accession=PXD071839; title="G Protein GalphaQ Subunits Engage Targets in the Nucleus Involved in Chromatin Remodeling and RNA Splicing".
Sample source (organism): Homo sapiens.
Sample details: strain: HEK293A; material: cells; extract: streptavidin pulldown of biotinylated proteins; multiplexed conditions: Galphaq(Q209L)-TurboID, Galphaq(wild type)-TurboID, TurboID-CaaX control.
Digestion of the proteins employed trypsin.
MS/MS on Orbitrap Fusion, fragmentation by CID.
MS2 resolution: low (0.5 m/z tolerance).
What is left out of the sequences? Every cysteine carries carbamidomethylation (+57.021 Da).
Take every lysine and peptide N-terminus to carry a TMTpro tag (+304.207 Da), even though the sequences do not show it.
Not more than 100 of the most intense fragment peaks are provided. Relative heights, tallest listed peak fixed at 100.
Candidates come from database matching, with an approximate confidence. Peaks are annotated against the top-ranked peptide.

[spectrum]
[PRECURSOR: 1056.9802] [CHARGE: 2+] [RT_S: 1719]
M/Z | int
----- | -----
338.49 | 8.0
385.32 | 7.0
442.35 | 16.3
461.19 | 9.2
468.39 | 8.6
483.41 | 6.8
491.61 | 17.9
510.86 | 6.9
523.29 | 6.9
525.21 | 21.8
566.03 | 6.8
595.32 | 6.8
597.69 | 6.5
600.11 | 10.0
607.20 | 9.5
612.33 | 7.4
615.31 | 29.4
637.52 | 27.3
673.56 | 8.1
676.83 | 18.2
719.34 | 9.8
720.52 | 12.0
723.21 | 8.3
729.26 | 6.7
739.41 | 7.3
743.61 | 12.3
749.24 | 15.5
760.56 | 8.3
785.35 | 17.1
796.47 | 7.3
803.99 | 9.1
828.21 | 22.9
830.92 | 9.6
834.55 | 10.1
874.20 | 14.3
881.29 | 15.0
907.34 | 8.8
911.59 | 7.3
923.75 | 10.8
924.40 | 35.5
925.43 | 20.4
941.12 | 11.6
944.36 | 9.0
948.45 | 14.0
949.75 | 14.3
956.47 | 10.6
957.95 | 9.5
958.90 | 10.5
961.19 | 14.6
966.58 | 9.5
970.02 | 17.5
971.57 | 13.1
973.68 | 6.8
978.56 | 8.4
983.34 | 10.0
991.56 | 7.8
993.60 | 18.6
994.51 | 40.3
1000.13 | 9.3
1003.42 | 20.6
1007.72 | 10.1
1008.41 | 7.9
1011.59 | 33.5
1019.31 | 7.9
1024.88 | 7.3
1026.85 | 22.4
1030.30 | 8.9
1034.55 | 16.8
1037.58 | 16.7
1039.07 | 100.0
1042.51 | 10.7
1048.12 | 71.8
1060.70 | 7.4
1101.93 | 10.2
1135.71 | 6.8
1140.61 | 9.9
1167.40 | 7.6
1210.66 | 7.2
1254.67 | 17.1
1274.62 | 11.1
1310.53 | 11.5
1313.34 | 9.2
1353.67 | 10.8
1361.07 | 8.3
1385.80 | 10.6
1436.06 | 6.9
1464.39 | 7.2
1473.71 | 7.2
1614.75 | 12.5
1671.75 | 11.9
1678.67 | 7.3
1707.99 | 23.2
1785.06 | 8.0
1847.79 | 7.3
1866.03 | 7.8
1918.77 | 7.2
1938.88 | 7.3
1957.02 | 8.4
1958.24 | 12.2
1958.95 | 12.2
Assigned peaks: 1048.12 precursor-H2O++, 1707.99 b15, 785.35 y8, 442.35 b1, 948.45 y9, 1614.75 y17, 1671.75 y18, 1310.53 b11-H2O, 1353.67 y14, 1385.80 b12, 600.11 y6, 760.56 b5, 673.56 b4, 991.56 b8, 1060.70 b9-H2O, 1938.88 b18, 973.68 b8-H2O
Peptide matches:
#1 HGSSSGSSSSYGQHGSGSR	very strong
Formula: C77[13C]7H130N28[15N]2O34; Calculated mass: 2111.9541 Da; Error: -3.9 ppm; Protein match: Hornerin (HRNR, Q86YZ3); Order not shown by the fragments: G6-S8, H14-G15, S16-S18